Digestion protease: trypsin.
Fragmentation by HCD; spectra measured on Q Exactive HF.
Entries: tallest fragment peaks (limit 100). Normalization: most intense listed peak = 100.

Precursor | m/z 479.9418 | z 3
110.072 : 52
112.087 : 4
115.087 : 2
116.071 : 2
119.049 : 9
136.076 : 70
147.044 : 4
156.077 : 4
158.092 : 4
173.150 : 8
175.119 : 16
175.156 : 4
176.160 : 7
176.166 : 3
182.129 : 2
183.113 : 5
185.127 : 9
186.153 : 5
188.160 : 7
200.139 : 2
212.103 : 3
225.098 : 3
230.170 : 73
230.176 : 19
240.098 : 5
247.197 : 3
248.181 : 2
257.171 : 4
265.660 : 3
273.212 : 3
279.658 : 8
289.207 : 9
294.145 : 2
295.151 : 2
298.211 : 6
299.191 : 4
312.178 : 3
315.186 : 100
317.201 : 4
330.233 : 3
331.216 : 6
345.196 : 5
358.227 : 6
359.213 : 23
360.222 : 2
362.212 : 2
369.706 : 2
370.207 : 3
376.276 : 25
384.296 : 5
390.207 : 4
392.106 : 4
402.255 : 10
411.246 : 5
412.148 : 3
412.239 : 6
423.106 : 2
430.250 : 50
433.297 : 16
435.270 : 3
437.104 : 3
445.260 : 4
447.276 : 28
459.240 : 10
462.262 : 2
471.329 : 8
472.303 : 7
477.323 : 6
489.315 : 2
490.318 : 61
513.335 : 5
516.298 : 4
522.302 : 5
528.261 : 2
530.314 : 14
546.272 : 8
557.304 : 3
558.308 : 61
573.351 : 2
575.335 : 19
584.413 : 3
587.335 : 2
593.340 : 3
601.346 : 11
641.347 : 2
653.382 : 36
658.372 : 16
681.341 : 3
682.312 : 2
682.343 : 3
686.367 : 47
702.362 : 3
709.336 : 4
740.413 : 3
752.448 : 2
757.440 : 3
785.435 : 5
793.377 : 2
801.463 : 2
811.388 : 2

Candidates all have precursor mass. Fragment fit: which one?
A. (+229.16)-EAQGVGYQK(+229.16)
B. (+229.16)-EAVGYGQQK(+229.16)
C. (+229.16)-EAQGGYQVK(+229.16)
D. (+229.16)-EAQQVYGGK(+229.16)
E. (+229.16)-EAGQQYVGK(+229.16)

(+229.16)-EAQQVYGGK(+229.16), candidate D. Matching the b and y ions to the spectrum gives 4 for A, 3 for B, 4 for C, 10 for D and 4 for E.

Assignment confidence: 0.99
Labelled peaks:
ion	m/z
immonium Y	136.076
intact tag	230.170
a1	331.216
b1	359.213
y1	376.276
a2	402.255
b2-H2O	412.239
b2	430.250
y2	433.297
y3	490.318
a3	530.314
b3	558.308
y4	653.382
a4	658.372
b4	686.367
y5	752.448
a5	757.440
b5	785.435